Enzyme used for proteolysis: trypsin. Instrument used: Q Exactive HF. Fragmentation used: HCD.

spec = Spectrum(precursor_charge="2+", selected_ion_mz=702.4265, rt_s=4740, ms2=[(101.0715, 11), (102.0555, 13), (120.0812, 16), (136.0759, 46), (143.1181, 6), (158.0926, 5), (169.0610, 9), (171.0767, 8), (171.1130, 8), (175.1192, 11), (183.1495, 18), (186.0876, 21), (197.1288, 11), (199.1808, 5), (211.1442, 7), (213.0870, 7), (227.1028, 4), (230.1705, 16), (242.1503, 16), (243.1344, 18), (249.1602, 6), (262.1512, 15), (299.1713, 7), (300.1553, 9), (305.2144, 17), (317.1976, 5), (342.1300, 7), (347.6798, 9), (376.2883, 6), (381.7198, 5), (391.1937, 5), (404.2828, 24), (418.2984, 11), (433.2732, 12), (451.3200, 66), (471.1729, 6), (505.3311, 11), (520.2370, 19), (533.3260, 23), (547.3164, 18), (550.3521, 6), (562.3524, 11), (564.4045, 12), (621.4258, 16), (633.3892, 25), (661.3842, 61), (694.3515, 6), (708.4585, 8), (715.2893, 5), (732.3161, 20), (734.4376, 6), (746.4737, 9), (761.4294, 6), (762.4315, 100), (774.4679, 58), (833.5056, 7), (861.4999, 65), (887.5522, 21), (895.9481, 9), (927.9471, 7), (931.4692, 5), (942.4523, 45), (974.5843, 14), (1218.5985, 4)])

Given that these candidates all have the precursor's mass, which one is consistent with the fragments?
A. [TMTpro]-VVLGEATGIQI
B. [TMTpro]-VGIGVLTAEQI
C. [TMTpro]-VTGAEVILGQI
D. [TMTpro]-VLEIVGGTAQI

Best fit: C
Match counts for b and y ions: 2 for A, 1 for B, 7 for C and 1 for D.

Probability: 0.99
What each peak is:
  101.0715 imm Q
  102.0555 imm E
  242.1503 y(2)-H2O
  243.1344 y(2)-NH3
  299.1713 y(3)-H2O
  300.1553 y(3)-NH3
  305.2144 whole tag
  376.2883 a(1)
  404.2828 b(1)
  505.3311 b(2)
  562.3524 b(3)
  633.3892 b(4)
  734.4376 a(5)
  762.4315 b(5)
  833.5056 a(6)
  861.4999 b(6)
  974.5843 b(7)
Probable second peptide in the scan: [TMTpro]-LDQLIYIPLPDEESR, 3+, precursor 702.39. Ions: y(1) 175.1192, y(2) 262.1512, y(3) 391.1937, y(4) 520.2370, b(2) 533.3260, b(3) 661.3842, y(6) 732.3161, b(4) 774.4679, b(5) 887.5522, y(8) 942.4523, y(10) 1218.5985